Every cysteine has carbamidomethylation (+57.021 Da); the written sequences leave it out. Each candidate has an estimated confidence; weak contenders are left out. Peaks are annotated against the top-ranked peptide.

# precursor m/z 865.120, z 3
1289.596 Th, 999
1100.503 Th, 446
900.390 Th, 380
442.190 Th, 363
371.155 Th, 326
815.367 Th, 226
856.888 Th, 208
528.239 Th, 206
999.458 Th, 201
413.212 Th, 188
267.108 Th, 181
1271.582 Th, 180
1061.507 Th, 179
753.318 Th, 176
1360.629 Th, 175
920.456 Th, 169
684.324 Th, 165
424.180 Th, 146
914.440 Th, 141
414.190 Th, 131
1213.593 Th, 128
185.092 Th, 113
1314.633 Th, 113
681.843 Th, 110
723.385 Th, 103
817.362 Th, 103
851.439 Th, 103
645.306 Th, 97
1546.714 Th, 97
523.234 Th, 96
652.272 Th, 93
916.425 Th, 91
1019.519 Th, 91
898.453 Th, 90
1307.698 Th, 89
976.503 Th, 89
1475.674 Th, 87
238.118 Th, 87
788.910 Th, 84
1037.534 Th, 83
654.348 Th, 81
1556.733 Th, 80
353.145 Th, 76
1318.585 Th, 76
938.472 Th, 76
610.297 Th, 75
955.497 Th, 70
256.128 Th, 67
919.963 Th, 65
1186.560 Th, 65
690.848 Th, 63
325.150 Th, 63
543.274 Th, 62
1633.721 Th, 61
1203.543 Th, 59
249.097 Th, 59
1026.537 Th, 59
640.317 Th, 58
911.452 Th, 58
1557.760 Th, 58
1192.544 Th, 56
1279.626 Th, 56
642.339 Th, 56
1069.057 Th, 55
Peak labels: y12 = 1307.698, y12++ = 654.348, y16++ = 919.963, y17++ = 976.503, b6 = 543.274, b7 = 642.339, b10 = 955.497, y16-NH3++ = 911.452
First choice: VSGGLEVLAEK(carb)CPNLTHLNLSGNK
Est. probability: 0.20
Also possible: VSGGLEVLAEKCPNLTHLNLSGNK(carb) - 0.15
Positional isomers that this scan does not fully resolve.
Precursor neutral mass: 2592.338 Da

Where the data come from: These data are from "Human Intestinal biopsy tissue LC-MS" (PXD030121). Sample source (organism): Homo sapiens. Experimental condition: material: colon biopsy tissue; clinical group: severe ulcerative colitis; treatment: none (no infliximab history). The protease used was trypsin. Run on Orbitrap Exploris 480, fragmented with HCD.